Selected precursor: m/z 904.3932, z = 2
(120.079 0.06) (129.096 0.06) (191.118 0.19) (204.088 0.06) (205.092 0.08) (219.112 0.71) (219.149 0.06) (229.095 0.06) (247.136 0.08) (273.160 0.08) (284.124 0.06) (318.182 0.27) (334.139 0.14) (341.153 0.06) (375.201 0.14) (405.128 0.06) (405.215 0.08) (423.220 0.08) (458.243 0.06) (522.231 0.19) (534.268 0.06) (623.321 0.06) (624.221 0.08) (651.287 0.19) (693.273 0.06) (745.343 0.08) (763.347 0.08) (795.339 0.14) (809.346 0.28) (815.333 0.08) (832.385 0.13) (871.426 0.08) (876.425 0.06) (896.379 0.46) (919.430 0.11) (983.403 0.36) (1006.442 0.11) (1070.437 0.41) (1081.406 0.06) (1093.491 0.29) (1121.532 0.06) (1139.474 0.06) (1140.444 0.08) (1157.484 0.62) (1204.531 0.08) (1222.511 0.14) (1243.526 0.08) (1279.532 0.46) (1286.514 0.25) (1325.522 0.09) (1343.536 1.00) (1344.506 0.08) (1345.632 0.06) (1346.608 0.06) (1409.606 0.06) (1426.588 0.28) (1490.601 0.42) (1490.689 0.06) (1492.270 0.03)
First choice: FAVFGESSSSGTEM(+15.99)NNK (prob. 99%)
Modified residues: oxidation on M14
Monoisotopic mass: 1806.7730 Da
Matched intensity: 71%
Bond coverage: 12 of 16
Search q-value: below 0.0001
Peaks accounted for: Imm-F (120.079) | a2 (191.118) | b2 (219.112) | int NN (229.095) | b3 (318.182) | int FGE (334.139) | y3 (375.201) | y4 (522.231) | y5 (651.287) | y7-CH4SO (745.343) | y15++ (795.339) | y7 (809.346) | y8 (896.379) | y9 (983.403) | y10-CH4SO (1006.442) | y10 (1070.437) | y11-H2O (1139.474) | y11-NH3 (1140.444) | y11 (1157.484) | y12-CH4SO (1222.511) | y13-CH4SO (1279.532) | y12 (1286.514) | y13-H2O (1325.522) | y13 (1343.536) | y14 (1490.601)

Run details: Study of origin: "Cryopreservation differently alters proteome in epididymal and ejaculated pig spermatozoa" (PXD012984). The sample is from Sus scrofa domesticus. The study compares the proteome of fresh and frozen-thawed boar spermatozoa taken from the cauda epididymis and from the ejaculate of the same boars, which differ in how well they survive freezing. Four sperm sources (fresh and frozen-thawed, epididymal and ejaculated) were quantified by SWATH with three technical replicates each. Sample details: material: spermatozoa. The proteins underwent trypsin digestion. Spectra were acquired on TripleTOF 5600.